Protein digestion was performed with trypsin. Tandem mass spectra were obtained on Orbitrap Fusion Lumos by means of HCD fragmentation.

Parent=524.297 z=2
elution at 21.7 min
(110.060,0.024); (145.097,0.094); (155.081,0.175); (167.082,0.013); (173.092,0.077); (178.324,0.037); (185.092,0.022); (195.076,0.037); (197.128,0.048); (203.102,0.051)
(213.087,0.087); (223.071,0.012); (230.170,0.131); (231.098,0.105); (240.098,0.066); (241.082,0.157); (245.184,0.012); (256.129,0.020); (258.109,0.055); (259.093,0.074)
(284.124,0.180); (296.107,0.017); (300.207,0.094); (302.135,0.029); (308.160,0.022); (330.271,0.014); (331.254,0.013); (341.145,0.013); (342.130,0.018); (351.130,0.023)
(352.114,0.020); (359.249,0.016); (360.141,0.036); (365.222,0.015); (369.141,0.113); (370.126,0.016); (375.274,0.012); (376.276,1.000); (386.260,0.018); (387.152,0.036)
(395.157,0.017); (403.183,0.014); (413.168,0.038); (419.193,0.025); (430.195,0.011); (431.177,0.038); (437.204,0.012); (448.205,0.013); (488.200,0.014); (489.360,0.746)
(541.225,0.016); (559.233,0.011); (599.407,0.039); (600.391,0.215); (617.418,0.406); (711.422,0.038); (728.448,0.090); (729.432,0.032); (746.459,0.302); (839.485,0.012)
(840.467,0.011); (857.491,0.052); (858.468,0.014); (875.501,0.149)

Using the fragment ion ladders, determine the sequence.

Neutral mass 1046.579 Da (precursor m/z 524.297, 2+).

y ions in order from the C-terminus, measured from water plus a proton (19.018):
y1 376.276: +357.258 = K(+229.16)
y2 489.360: +113.084 = L/I
y3 617.418: +128.058 = Q
y4 746.459: +129.041 = E
y5 875.501: +129.042 = E
Taking the last y ion from MH+ leaves 172.09 = a gap, perhaps A + T

b fragments, read from the N-terminus, starting with one proton (1.007):
b2 173.092: +172.085 = a gap, perhaps A + T
b3 302.135: +129.043 = E
b4 431.177: +129.042 = E
b5 559.233: +128.056 = Q
From the final b ion to the whole peptide (MH+ minus water): 470.34 = a gap, perhaps K(+229.16) + L/I

Reading, N- to C-terminus: [172.085]EEQLK[TMT6plex] (unresolved stretches are given as masses). I and L are not distinguished.

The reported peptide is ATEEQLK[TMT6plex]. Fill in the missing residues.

172.085 = AT (calculated 172.085)
Whole peptide: calculated 1046.581 Da, measured 1046.579.

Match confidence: 0.98
Peak labels: y1 (376.276) | y2 (489.360) | y3 (617.418) | y4 (746.459) | y5 (875.501) | b2 (173.092) | b3 (302.135) | b4 (431.177) | b5 (559.233) | y1-NH3 (359.249) | y3-H2O (599.407) | y3-NH3 (600.391) | y4-H2O (728.448) | y4-NH3 (729.432) | y4-NH3^2 (365.222) | y5-H2O (857.491) | y5-NH3 (858.468) | b2-H2O (155.081) | b3-H2O (284.124) | b4-H2O (413.168) | b5-H2O (541.225) | a2 (145.097) | a4 (403.183) | internal TE-CO (203.102) | internal TE-H2O (213.087) | internal TE (231.098) | internal EQ-H2O (240.098) | internal EE-H2O (241.082) | internal EQ (258.109) | internal EE (259.093) | internal TEE-H2O (342.130) | internal TEE (360.141) | internal EEQ-H2O (369.141) | internal EEQ (387.152) | internal TEEQ (488.200) | cleaved tag (230.170)